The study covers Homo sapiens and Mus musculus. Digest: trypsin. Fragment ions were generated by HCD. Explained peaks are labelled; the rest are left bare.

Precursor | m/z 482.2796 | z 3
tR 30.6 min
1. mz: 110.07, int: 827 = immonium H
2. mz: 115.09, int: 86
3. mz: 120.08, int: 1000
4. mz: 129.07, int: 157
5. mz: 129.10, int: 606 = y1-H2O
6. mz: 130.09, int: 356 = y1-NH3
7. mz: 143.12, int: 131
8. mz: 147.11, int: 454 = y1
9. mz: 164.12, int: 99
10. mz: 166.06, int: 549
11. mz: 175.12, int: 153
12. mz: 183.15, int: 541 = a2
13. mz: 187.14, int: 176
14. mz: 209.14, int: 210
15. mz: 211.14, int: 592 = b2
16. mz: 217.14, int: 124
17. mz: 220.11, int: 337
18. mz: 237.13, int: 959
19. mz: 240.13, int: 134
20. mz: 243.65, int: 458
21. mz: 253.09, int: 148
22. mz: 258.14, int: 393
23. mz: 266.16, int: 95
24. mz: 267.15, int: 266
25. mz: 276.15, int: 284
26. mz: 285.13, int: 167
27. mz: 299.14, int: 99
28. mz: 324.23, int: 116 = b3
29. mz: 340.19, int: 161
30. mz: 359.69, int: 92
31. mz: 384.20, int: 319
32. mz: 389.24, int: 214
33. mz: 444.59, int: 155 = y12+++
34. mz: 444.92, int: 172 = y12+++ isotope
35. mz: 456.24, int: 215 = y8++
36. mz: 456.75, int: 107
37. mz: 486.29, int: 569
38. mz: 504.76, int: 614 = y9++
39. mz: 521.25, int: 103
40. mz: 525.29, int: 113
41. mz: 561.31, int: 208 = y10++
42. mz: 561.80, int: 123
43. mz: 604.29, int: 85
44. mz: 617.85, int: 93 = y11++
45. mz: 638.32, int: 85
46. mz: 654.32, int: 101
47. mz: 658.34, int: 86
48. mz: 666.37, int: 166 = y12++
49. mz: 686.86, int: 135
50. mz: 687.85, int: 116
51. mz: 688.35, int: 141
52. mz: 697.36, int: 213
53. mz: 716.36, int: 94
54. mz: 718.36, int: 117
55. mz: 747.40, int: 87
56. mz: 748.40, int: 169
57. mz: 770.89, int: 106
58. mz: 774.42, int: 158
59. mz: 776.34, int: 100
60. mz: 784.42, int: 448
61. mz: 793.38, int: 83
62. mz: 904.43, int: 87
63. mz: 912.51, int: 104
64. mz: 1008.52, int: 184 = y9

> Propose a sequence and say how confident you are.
{"LPLLPHEVRGADK": 0.99}
Likely also present: VHFFTQDHKPSNPLEK (4+, m/z 481.75): b2 237.13, y2 276.15, b3 384.20, y3 389.24, y4 486.29, y7 784.42, y8 912.51